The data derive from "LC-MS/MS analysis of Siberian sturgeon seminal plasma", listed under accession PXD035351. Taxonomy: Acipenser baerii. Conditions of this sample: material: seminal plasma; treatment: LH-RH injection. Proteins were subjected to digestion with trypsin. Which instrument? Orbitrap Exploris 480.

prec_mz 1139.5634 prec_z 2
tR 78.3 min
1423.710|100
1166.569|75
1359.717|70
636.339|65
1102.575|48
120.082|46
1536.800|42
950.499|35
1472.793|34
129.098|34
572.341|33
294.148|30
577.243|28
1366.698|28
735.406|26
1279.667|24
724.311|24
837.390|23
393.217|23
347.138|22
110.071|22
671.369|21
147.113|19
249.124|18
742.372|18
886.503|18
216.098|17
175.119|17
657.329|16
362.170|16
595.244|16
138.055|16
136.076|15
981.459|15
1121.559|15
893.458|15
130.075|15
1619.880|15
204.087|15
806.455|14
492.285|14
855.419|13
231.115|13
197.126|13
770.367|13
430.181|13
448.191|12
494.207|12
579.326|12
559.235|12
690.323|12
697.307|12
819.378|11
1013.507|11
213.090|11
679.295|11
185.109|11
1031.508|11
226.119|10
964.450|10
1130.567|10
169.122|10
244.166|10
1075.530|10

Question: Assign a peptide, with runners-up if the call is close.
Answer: FTMNTFLGSISEGSAVGSVVM[+15.9949]K, 0.99

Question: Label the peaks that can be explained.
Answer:
y1 +K: 147.113
y2 +M[+15.9949]: 294.148
y3 +V: 393.217
y4 +V: 492.285
y5 +S: 579.326
y6 +G: 636.339
y7 +V: 735.406
y8 +A: 806.455
y10 +GS: 950.499
y12 +SE: 1166.569
y13 +I: 1279.667
y14 +S: 1366.698
y15 +G: 1423.710
y16 +L: 1536.800
b2 +FT: 249.124
b4 +MN: 494.207
b7 +TFL: 855.419
y6-CH4SO: 572.341
y10-CH4SO: 886.503
y12-CH4SO: 1102.575
y15-CH4SO: 1359.717
y16-CH4SO: 1472.793
b2-H2O: 231.115
b5-H2O: 577.243
b6-H2O: 724.311
b7-H2O: 837.390
b9-H2O: 981.459
parent-H2O++: 1130.567
NT internal: 216.098
TMN internal: 347.138
Imm-F: 120.082

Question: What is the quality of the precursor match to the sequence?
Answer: We calculate m/z 1139.5583, so the error is +4.4 ppm.

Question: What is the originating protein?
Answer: Cadherin-1 (AOXY_G18235, A0AAD8D3U3, Acipenser oxyrinchus), residues 272 to 293.

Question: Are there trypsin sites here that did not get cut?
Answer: It has none.